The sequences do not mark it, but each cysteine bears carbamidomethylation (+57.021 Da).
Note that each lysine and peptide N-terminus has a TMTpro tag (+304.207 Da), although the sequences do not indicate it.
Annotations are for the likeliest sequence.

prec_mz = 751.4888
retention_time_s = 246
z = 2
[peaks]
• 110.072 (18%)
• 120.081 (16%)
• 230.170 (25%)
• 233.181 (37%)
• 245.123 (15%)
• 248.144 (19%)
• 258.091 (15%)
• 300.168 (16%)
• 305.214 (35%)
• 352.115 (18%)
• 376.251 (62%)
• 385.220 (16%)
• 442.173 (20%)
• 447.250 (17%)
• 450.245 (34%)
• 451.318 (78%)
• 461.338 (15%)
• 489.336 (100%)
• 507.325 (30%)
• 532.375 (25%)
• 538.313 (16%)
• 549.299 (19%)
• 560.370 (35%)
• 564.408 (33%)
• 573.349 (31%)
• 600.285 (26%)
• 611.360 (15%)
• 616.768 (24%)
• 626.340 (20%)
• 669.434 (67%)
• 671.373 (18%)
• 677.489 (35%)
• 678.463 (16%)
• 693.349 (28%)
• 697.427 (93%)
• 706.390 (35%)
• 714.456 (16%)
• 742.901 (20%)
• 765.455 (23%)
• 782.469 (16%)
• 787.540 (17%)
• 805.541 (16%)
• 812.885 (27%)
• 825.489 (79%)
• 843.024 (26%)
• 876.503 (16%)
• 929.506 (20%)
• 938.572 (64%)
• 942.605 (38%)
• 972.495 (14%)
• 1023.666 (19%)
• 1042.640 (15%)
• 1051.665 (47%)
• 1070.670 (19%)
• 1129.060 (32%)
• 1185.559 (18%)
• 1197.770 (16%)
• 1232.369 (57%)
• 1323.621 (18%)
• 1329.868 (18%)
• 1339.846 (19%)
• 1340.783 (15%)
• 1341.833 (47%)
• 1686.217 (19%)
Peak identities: 451.318 = y1 +K, 564.408 = y2 +I, 677.489 = y3 +L, 805.541 = y4 +Q, 942.605 = y5 +H, 507.325 = y6^2 +A, 376.251 = b1 +A, 489.336 = b2 +I, 560.370 = b3 +A, 697.427 = b4 +H, 825.489 = b5 +Q, 938.572 = b6 +L, 1051.665 = b7 +I, 787.540 = y4-H2O, 461.338 = a2, 532.375 = a3, 669.434 = a4, 1023.666 = a7, 450.245 = internal IAHQ, 110.072 = immonium H, 305.214 = tag ion
Assignment: AIAHQLIK - 0.99
Share of listed intensity explained: 50%
Backbone bonds with an ion: 7 of 7
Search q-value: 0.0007
Protein's organism: Homo sapiens
Neutral mass: 1500.963 Da
Order not shown by the fragments: none

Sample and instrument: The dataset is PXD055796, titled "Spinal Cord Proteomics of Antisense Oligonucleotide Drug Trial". Taxon: Homo sapiens. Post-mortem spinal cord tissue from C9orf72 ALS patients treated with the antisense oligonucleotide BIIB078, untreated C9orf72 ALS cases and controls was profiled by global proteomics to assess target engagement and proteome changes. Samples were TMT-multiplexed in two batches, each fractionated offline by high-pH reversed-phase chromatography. Sample conditions: run type: fraction series; material: spinal cord tissue; extract: high-pH reversed-phase peptide fraction; fraction: 23. The digest was prepared with trypsin. Fragmentation by HCD; spectra measured on Orbitrap Astral.